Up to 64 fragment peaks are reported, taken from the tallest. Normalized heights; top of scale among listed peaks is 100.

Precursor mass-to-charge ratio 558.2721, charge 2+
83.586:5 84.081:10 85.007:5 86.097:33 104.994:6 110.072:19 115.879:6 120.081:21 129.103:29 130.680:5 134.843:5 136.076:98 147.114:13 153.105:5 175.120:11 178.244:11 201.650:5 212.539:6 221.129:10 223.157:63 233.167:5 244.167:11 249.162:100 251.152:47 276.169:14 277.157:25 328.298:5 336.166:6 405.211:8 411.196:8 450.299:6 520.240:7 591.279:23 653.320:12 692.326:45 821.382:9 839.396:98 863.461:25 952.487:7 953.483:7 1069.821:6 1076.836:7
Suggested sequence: YLFTADETR
How sure: confident, 99%
Chemical formula: C50H74N12O17
Share of listed intensity explained: 61%
Neutral mass: 1114.530 Da
Labelled peaks: 86.097 = immonium L/I; 120.081 = immonium F; 136.076 = immonium Y; 175.120 = y1; 249.162 = a2; 276.169 = y2; 277.157 = b2; 405.211 = y3; 411.196 = y7-H2O++; 520.240 = y4; 591.279 = y5; 692.326 = y6; 821.382 = y7-H2O; 839.396 = y7; 952.487 = y8; 953.483 = y8 M+1

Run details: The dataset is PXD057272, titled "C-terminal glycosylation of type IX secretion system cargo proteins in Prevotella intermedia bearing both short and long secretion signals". Sample species: Prevotella intermedia ATCC 25611 = DSM 20706. Conditions of this sample: strain: ATCC 25611; medium: brain-heart infusion and tryptic soy broth with hemin, vitamin K and cysteine; time: 24 h growth. Enzymatic digestion was performed using trypsin. Note that the instrument was Orbitrap Fusion Lumos.